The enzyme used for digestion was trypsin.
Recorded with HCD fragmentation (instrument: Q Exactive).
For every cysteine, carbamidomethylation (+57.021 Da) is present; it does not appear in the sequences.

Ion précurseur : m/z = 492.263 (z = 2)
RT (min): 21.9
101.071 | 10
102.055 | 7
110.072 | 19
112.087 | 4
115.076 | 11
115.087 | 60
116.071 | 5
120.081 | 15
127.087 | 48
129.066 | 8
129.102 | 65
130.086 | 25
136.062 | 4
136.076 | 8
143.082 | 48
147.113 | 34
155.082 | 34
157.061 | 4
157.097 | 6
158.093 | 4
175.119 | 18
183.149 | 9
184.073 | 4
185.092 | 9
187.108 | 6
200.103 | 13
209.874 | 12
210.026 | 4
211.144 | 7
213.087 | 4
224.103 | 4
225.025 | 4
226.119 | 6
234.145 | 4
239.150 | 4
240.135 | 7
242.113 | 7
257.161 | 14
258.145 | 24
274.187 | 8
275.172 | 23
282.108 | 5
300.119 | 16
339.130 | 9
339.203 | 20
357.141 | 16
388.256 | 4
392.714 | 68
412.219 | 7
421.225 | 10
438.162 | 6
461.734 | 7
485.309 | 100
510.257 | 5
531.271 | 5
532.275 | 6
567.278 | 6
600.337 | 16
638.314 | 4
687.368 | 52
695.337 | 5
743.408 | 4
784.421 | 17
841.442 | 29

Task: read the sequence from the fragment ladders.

Precursor m/z 492.263, charge 2+, neutral mass 982.511 Da.

Take water plus a proton (19.018) as the start and read the y series from the C-terminus:
y1 147.113: +128.095 = K
y2 275.172: +128.059 = Q
y3 388.256: +113.084 = L/I
y4 485.309: +97.053 = P
y5 600.337: +115.028 = D
y6 687.368: +87.031 = S
y7 784.421: +97.053 = P
y8 841.442: +57.021 = G
From: last y ion; to: whole peptide (MH+); difference: 142.08 = a mass that would fit A + A

b ladder, starting at 1.007 for a proton, read from the N-terminus:
b2 143.082: +142.075 = a mass that would fit A + A
b3 200.103: +57.021 = G

From these steps alone: <gap 142.075>GPSDPLQK. L stands for leucine or isoleucine, which have the same mass.

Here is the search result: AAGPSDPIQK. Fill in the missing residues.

The gap of 142.075 is AA, calculated 142.074.
Peptide mass: 982.508 Da (calculated).

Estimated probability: 99%
Identified fragments: 485.309 -> y4; 392.714 -> y7++; 129.102 -> y1-H2O; 115.087 -> a2; 687.368 -> y6; 143.082 -> b2; 127.087 -> internal GP-CO; 147.113 -> y1; 155.082 -> internal GP; 841.442 -> y8; 130.086 -> y1-NH3; 258.145 -> y2-NH3; 275.172 -> y2; 339.203 -> internal PIQ; 784.421 -> y7; 600.337 -> y5; 300.119 -> internal PSD; 357.141 -> internal GPSD; 257.161 -> y2-H2O; 200.103 -> b3; 421.225 -> y8++; 101.071 -> imm(Q); 183.149 -> internal PI-CO; 185.092 -> internal PS; 129.066 -> internal AG; 211.144 -> internal PI; 412.219 -> y8-H2O++; 242.113 -> internal GPS; 226.119 -> internal AGP; 157.097 -> internal PS-CO; 282.108 -> internal PSD-H2O; 510.257 -> internal PSDPI; 224.103 -> internal GPS-H2O; 388.256 -> y3; 638.314 -> internal PSDPIQ; 213.087 -> internal DP